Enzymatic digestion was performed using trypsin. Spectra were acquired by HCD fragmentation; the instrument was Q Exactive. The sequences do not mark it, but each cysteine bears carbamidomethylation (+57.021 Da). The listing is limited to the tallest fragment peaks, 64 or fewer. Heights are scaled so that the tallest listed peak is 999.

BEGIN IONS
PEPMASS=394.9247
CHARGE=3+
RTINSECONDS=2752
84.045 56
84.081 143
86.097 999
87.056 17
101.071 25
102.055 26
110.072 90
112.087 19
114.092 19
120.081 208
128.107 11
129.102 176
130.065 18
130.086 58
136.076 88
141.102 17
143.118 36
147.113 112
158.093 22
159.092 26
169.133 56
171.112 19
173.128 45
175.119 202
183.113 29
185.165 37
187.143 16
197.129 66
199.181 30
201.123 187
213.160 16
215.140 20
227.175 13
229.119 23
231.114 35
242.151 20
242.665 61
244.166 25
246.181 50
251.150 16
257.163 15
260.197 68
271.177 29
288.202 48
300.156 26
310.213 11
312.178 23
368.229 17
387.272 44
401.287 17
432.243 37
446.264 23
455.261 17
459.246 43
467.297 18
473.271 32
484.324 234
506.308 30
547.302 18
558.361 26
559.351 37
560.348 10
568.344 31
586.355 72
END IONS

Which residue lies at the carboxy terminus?
Arginine [R].

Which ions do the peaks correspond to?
{"175.12": "y1 +R", "288.20": "y2 +L", "387.27": "y3 +V", "484.32": "y4 +P", "242.67": "y4^2", "473.27": "b5", "586.36": "b6 +I", "158.09": "y1-NH3", "271.18": "y2-NH3", "467.30": "y4-NH3", "368.23": "b4-H2O", "455.26": "b5-H2O", "568.34": "b6-H2O", "558.36": "a6", "169.13": "int(PV-CO)", "173.13": "int(VT-CO)", "183.11": "int(VT-H2O)", "185.17": "int(VL-CO)", "197.13": "int(PV)", "199.18": "int(IL-CO)", "201.12": "int(VT)", "213.16": "int(VL)", "227.18": "int(IL)", "310.21": "int(LPV)", "84.08": "immonium K-NH3", "86.10": "immonium L/I", "112.09": "immonium R-NH3"}

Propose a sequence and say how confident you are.
1. KGVTSILPVLR, 99%

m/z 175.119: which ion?
Peak m/z 175.119 -> y1: the last residue (R), charge 1+.

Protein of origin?
Stalled ribosome sensor GCN1 (GCN1, Q92616), residues 2259 to 2269.

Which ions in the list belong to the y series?
y1, y2, y3 and y4.